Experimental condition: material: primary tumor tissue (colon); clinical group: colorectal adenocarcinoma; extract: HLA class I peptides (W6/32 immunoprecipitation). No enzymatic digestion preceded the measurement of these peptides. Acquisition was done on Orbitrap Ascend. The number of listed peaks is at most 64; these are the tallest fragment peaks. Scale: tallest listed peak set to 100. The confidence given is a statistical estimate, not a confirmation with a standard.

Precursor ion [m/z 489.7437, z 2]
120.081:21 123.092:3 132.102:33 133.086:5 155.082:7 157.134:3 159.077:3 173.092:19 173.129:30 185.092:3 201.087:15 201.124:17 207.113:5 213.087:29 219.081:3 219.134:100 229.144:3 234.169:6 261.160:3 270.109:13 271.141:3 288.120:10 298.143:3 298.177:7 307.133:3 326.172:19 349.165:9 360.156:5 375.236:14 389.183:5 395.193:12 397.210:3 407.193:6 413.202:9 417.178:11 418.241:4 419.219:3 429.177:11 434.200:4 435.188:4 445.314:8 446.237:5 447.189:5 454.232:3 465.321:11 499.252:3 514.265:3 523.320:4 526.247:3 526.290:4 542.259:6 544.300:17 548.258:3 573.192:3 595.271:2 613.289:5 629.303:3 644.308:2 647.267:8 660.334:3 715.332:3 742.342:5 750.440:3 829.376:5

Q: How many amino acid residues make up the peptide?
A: The peptide is 9 residues long.

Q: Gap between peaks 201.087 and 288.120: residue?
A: The step is 87.033; serine (S) has residue mass 87.032 and matches it.

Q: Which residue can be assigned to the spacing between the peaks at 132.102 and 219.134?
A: Observed difference: 87.032. Matching residue: serine (S). Residue mass: 87.032.

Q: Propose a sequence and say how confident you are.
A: AESFPDISL 0.99

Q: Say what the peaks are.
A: 120.081 [immonium F], 132.102 [y1], 173.092 [a2], 185.092 [int PD-CO], 201.087 [b2], 201.124 [y2-H2O], 213.087 [int PD], 219.134 [y2], 270.109 [b3-H2O], 288.120 [b3], 326.172 [int PDI], 360.156 [int FPD], 407.193 [a4], 413.202 [int PDIS], 417.178 [b4-H2O], 435.188 [b4], 447.189 [int SFPD], 526.290 [y5-H2O], 544.300 [y5], 647.267 [b6], 742.342 [b7-H2O], 829.376 [b8-H2O]

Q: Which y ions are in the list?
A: y1, y2 and y5.

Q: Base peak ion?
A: The peak at m/z 219.134 is y2: the last 2 residues (SL), charge 1+.

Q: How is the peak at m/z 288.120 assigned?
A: That peak, m/z 288.120, is b3: the first 3 residues (AES), charge 1+.

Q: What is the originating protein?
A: Early growth response protein 1 (EGR1, P18146), residues 102 to 110.